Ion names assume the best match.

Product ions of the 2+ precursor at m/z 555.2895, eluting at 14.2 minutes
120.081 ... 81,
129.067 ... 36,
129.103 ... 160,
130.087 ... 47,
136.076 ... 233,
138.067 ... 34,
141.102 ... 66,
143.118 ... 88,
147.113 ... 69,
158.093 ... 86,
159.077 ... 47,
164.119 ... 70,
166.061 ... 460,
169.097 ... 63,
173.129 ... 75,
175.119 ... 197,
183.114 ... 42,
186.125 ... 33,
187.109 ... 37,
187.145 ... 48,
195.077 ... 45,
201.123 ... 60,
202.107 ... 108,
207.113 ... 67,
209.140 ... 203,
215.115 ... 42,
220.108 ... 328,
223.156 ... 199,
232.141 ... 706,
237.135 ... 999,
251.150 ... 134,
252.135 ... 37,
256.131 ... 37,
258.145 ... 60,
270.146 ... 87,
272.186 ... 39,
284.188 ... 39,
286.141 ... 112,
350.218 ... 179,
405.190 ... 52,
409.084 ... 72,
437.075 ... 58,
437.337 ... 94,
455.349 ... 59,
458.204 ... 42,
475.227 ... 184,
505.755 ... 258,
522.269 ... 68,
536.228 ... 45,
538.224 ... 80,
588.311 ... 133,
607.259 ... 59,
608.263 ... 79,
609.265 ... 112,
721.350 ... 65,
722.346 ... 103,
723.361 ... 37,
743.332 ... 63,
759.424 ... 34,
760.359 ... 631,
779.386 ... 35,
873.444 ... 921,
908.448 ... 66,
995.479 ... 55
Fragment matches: 175.119 (y1 +R) | 232.141 (y2 +G) | 475.227 (y5 +GAD) | 588.311 (y6 +I) | 760.359 (y7 +D(+57.02)) | 873.444 (y8 +I) | 505.755 (y9^2 +H) | 237.135 (b2 +VH) | 350.218 (b3 +I) | 522.269 (b4 +D(+57.02)) | 158.093 (y1-NH3) | 215.115 (y2-NH3) | 458.204 (y5-NH3) | 743.332 (y7-NH3) | 209.140 (a2) | 129.067 (internal GA) | 223.156 (internal HI-CO) | 251.150 (internal HI) | 258.145 (internal ID(+57.02)-CO) | 286.141 (internal ID(+57.02))
Call: VHID(+57.02)IGADGR
Conf.: 90%
Other contenders: none
Elemental formula: C46H76N16O16; Calculated monoisotopic mass: 1108.5625 Da; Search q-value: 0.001; From protein: Heterogeneous nuclear ribonucleoprotein H3 (HNRNPH3, P31942); Protein positions: 223-232; Taxon: Homo sapiens; Neutral mass: 1108.564 Da

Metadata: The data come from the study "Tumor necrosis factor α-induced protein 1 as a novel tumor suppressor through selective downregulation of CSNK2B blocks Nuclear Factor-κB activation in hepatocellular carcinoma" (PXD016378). Species of origin: Homo sapiens. The study examines TNFAIP1 as a tumor suppressor in hepatocellular carcinoma acting through CSNK2B and NF-κB. Interaction partners of Myc-tagged TNFAIP1 were pulled down from MHCC97H cells by anti-Myc co-immunoprecipitation and identified by LC-MS/MS. Recorded for this sample: strain: MHCC97H; material: cells; genotype: overexpression of Myc-tagged TNFAIP1; treatment: anti-Myc co-immunoprecipitation; extract: anti-Myc pull-down, in-gel tryptic digest. The protein sample was treated with trypsin for digestion. Which instrument and fragmentation? Q Exactive HF-X and HCD.